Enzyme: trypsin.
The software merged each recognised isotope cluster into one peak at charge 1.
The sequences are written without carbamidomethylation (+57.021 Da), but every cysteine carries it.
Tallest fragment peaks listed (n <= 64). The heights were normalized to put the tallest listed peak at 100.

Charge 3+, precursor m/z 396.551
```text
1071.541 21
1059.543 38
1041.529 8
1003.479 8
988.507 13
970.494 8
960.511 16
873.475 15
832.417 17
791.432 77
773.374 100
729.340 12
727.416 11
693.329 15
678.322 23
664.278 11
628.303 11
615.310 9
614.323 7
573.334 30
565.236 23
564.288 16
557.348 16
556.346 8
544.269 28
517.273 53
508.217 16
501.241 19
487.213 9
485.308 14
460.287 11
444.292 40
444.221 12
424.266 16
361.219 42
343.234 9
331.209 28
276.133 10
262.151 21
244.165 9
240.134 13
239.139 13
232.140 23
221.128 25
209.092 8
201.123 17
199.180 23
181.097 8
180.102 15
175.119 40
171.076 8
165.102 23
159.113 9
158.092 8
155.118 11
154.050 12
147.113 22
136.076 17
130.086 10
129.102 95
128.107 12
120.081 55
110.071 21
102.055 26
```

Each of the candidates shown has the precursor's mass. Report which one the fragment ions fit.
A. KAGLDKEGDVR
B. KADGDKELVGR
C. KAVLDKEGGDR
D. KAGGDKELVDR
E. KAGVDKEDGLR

B.

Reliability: very strong
Ion assignments: {"immonium E": 102.055, "y1-NH3": 158.092, "y1": 175.119, "y2": 232.140, "y3": 331.209, "y4": 444.292, "b5": 487.213, "y5": 573.334, "b6": 615.310, "y8": 873.475, "y9-H2O": 970.494, "y9": 988.507, "y10-H2O": 1041.529, "y10": 1059.543}